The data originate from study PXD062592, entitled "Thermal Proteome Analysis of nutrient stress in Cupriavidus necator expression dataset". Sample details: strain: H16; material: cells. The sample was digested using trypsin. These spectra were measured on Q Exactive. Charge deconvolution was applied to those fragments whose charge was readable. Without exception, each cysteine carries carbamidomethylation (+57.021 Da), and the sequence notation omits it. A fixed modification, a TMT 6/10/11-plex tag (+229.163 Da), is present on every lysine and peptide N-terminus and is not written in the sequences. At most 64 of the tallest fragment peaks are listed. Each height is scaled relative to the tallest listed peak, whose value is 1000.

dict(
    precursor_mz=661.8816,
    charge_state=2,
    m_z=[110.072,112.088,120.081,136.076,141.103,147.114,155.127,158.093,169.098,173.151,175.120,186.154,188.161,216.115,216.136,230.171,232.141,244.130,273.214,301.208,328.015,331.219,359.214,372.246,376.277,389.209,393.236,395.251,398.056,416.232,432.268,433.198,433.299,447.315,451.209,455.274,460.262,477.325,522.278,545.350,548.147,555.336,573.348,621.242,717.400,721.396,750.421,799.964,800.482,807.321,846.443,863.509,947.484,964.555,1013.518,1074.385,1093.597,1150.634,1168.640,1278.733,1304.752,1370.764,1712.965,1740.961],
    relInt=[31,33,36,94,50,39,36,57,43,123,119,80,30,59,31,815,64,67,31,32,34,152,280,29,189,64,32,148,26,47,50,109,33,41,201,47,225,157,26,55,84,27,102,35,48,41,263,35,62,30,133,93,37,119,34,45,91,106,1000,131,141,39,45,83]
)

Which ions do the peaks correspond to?
y1 376.277; y2 477.325; y5 750.421; y6 863.509; y7 964.555; b1 359.214; b2 460.262; b3 573.348; b5 717.400; b6 846.443; b7 947.484; b3-H2O 555.336; a1 331.219; a2 432.268; a3 545.350; tag ion 230.171

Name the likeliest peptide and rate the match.
ETISGETK (confidence 99%)